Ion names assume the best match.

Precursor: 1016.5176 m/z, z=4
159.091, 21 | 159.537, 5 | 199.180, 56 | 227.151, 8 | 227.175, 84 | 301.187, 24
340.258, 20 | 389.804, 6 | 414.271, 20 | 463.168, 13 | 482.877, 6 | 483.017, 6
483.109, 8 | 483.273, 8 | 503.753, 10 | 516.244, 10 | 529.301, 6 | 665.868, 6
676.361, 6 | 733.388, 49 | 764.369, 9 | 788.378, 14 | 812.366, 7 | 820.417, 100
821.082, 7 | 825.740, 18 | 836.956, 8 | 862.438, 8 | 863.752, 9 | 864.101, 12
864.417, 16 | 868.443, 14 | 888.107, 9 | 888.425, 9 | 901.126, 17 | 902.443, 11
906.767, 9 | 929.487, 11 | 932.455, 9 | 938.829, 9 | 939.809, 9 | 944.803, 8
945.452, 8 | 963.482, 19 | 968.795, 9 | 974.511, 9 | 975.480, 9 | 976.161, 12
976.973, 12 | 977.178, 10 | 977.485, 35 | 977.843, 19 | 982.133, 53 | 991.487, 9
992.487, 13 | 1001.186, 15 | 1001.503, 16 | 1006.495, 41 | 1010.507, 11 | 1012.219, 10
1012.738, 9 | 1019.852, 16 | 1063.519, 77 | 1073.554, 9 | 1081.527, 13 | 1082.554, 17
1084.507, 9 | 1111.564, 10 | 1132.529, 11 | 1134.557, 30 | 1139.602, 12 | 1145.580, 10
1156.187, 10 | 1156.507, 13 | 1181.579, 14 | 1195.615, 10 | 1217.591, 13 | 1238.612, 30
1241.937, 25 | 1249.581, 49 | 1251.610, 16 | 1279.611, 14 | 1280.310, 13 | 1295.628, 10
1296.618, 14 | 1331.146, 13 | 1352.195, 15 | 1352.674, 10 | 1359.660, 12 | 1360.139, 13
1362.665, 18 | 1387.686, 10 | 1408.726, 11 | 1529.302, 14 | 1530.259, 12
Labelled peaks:
301.187 y3 +GPK
414.271 y4 +I
529.301 y5 +D
676.361 y6 +F
733.388 y7 +G
820.417 y8 +S
1006.495 y9 +W
503.753 y9(2+)
1063.519 y10 +G
1134.557 y11 +A
1249.581 y12 +D
1362.665 y13 +I
1241.937 y34(3+)
1279.611 y35(3+) +L
227.175 b2 +LL
340.258 b3 +L
665.868 b12(2+)
901.126 b24(3+)
938.829 b25(3+) +I
977.178 b26(3+) +D
1019.852 b28(3+) +AG
199.180 a2
159.091 imm. W
Best candidate: LLLPVDHVEGKEFSNDTEHKVVDVIDAGWSGFDIGPK
ID confidence: 0.90
PTMs: none; Elemental formula: C184H280N46O58; Precursor error: +0.9 ppm; Bond coverage: 14 of 36; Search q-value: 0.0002; Measured neutral mass: 4062.041 Da

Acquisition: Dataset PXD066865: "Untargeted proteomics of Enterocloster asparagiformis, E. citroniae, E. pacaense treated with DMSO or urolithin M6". Proteins were digested with trypsin. The measurements were made on Orbitrap Fusion.